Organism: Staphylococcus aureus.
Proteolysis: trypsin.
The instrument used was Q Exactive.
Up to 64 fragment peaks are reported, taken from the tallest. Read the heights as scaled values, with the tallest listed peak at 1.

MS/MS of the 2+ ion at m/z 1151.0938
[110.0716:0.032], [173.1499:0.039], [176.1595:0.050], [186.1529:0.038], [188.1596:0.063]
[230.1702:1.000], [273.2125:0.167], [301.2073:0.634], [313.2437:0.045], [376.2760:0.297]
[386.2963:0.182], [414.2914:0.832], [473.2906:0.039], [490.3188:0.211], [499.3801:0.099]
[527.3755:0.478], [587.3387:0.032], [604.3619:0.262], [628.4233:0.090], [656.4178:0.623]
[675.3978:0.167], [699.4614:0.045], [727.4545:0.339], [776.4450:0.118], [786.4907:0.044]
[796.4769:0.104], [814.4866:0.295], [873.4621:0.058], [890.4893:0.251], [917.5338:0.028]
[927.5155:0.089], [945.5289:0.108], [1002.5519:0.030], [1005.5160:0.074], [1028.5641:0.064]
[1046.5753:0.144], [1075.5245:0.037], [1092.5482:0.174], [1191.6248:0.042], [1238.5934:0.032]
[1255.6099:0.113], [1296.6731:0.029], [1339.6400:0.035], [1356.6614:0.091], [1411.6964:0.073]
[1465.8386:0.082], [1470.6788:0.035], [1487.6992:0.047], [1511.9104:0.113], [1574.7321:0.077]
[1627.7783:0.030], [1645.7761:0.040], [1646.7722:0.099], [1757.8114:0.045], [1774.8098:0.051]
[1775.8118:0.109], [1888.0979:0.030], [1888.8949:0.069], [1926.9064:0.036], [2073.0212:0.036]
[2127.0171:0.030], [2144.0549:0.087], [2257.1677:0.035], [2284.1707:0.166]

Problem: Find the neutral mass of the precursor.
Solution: With 1.00728 as the proton mass, (m/z − 1.00728) × 2 = 2300.173 Da.

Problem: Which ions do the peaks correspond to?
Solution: 230.1702 (intact tag), 273.2125 (a1), 301.2073 (b1), 376.2760 (y1), 386.2963 (a2), 414.2914 (b2), 473.2906 (y2-17), 490.3188 (y2), 499.3801 (a3), 527.3755 (b3), 587.3387 (y3-17), 604.3619 (y3), 628.4233 (a4), 656.4178 (b4), 675.3978 (y4), 699.4614 (a5), 727.4545 (b5), 776.4450 (y5), 786.4907 (a6), 796.4769 (b6-18), 814.4866 (b6), 873.4621 (y6-17), 890.4893 (y6), 917.5338 (a7), 927.5155 (b7-18), 945.5289 (b7), 1005.5160 (y7), 1028.5641 (b8-18), 1046.5753 (b8), 1075.5245 (y8-17), 1092.5482 (y8), 1191.6248 (b9-18), 1238.5934 (y9-17), 1255.6099 (y9), 1296.6731 (b10), 1339.6400 (y10-17), 1356.6614 (y10), 1411.6964 (b11), 1470.6788 (y11-17), 1487.6992 (y11), 1574.7321 (y12), 1645.7761 (y13), 1774.8098 (y14)

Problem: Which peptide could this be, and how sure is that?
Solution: [TMT6plex]-ALIEASMTYSDNTANNK[TMT6plex]
Chance of being right: 0.99

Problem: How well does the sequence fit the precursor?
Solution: The calculated m/z equals 1151.0935; accordingly, the error equals +0.3 ppm.